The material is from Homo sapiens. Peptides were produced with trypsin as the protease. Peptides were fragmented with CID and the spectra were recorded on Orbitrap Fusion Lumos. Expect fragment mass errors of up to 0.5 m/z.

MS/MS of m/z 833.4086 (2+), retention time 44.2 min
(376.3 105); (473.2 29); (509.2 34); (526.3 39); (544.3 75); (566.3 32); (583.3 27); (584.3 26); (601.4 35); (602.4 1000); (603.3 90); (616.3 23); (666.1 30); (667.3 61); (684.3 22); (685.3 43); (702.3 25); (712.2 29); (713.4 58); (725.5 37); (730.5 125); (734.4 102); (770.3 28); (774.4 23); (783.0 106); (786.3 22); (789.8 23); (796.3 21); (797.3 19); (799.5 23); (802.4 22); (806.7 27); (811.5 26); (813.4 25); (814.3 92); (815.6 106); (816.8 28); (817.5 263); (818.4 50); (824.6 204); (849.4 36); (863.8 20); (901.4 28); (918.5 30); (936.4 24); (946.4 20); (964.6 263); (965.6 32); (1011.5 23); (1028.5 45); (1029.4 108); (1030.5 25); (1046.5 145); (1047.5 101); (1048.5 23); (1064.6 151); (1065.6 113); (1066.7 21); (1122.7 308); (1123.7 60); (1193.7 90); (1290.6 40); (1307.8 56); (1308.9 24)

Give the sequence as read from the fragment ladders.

The precursor ion (m/z 833.4086, charge 2+) has a neutral mass of 1664.803 Da.

y-ion ladder, read starting at the C-terminus, from H2O plus a proton (19.018):
y1 376.3: +357.3 = K(+229.16)
y3 602.4: +226.1 = possibly E + P, or L/I + L/I (order not shown)
y4 730.5: +128.1 = Q
y5 817.5: +87.0 = S
y6 964.6: +147.1 = F
y7 1065.6: +101.0 = T
y8 1122.7: +57.1 = G
y9 1193.7: +71.0 = A
y10 1307.8: +114.1 = N
Between the last y ion and the whole peptide (MH+): 358.0 = residues not identified by this step

b series, read from the N-terminus, starting from a proton (1.007):
b 473.2: +472.2 = possibly D + K(+229.16) (order not shown)
b 544.3: +71.1 = A
b 601.4: +57.1 = G
b 702.3: +100.9 = T
b 849.4: +147.1 = F
b 936.4: +87.0 = S
b 1064.6: +128.2 = Q
b 1290.6: +226.0 = possibly E + P, or L/I + L/I (order not shown)
The whole peptide (MH+ - H2O) lies 357.2 above the last b ion, matching K(+229.16)

The steps fix (358.0 Da)NAGTFSQ(226.0 Da)K(tmt), where a mass stands for residues that they leave open.

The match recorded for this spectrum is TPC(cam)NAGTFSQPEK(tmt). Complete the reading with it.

The gap of 358.0 is TPC(cam), calculated 358.131.
The gap of 226.0 is PE, calculated 226.095.
Total: 1664.803 Da calculated, 1664.803 Da from the precursor.

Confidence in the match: firm
Assigned peaks: 602.4 y3, 1122.7 y8, 817.5 y5, 964.6 y6, 824.6 prec-H2O++, 1064.6 b10, 1046.5 b10-H2O, 730.5 y4, 1065.6 y7, 783.0 y12++, 376.3 y1, 734.4 y11++, 1047.5 b10-H2O isotope, 1193.7 y9, 603.3 y3 isotope, 544.3 b5, 1123.7 y8 isotope, 713.4 y4-NH3, 1307.8 y10, 818.4 y5 isotope, 685.3 b7-NH3, 1290.6 b12, 526.3 b5-H2O, 849.4 b8, 601.4 b6, 965.6 y6 isotope, 473.2 b4, 583.3 b6-H2O, 702.3 b7, 936.4 b9, 1308.9 y10 isotope, 799.5 y5-H2O, 684.3 b7-H2O, 1066.7 y7 isotope